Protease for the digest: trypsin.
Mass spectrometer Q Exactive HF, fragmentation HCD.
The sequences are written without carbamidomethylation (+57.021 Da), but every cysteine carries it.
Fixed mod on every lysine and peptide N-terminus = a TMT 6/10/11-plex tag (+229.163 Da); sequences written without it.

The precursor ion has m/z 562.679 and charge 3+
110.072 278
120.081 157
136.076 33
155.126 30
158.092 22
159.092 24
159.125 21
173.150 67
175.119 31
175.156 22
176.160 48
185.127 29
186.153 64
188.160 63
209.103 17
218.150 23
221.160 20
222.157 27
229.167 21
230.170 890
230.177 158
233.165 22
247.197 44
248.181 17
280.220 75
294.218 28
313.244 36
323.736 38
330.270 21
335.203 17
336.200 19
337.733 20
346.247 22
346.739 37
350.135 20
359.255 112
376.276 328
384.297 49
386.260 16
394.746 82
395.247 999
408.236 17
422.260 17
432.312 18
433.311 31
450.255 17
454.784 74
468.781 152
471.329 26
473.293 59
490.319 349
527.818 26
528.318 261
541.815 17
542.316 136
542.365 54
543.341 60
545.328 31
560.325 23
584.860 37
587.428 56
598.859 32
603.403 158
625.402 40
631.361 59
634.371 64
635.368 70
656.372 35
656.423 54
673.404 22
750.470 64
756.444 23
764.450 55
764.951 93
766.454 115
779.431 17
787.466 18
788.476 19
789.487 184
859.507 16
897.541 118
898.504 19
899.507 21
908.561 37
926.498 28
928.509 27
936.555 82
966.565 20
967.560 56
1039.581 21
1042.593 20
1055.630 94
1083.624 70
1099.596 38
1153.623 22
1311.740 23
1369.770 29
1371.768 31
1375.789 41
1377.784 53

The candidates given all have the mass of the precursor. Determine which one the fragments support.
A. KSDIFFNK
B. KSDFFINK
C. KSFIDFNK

KSDFFINK, candidate B. Matched fragment ions of the b and y series: 10 for A, 16 for B and 7 for C.

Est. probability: 0.99
Marked peaks:
376.276  y1
490.319  y2
603.403  y3
750.470  y4
897.541  y5
1099.596  y7
587.428  b1
294.218  b1^2
337.733  b2^2
789.487  b3
395.247  b3^2
936.555  b4
468.781  b4^2
1083.624  b5
542.316  b5^2
598.859  b6^2
473.293  y2-17
908.561  a4
1055.630  a5
350.135  internal SDF
120.081  imm F
230.170  intact tag